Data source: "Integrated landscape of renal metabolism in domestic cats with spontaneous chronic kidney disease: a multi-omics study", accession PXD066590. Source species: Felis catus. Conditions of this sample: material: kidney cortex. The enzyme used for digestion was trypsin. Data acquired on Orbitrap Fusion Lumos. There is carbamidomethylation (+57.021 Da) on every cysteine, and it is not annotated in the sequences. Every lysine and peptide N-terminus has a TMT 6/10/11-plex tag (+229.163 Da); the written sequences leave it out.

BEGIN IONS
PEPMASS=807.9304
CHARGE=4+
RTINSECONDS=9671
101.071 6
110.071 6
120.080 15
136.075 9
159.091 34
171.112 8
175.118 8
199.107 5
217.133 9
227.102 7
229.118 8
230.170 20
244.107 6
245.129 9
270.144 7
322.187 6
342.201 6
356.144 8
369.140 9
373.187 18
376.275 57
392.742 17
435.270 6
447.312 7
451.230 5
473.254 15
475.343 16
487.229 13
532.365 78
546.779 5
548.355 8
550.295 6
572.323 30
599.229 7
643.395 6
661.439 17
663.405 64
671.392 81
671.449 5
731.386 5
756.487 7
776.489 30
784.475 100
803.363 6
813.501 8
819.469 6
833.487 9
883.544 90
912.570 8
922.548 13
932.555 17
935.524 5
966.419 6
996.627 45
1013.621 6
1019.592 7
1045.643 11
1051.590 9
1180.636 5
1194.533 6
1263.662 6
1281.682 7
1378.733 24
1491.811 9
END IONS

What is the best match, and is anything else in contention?
1. AGDVVLVIPFQNPEEQDEGWLMGVK [confident, 99%]

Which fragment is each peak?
{"101.07": "immonium Q", "120.08": "immonium F", "159.09": "immonium W", "199.11": "int PE-CO", "217.13": "int PF-CO", "227.10": "int PE", "230.17": "cleaved tag", "244.11": "int GW", "245.13": "int PF", "356.14": "int PEE", "373.19": "int PFQ", "376.28": "y1", "473.25": "b3", "475.34": "y2", "487.23": "int PFQN", "532.37": "y3", "572.32": "b4", "599.23": "int PEEQD", "643.40": "a5", "663.41": "y4", "671.39": "b5", "776.49": "y5", "784.48": "b6", "883.54": "b7", "996.63": "b8", "1019.59": "y7", "1263.66": "y9", "1378.73": "y22++"}

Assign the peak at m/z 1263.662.
m/z 1263.662 is assigned as y9, that is, the last 9 residues (DEGWLMGVK), charge 1+.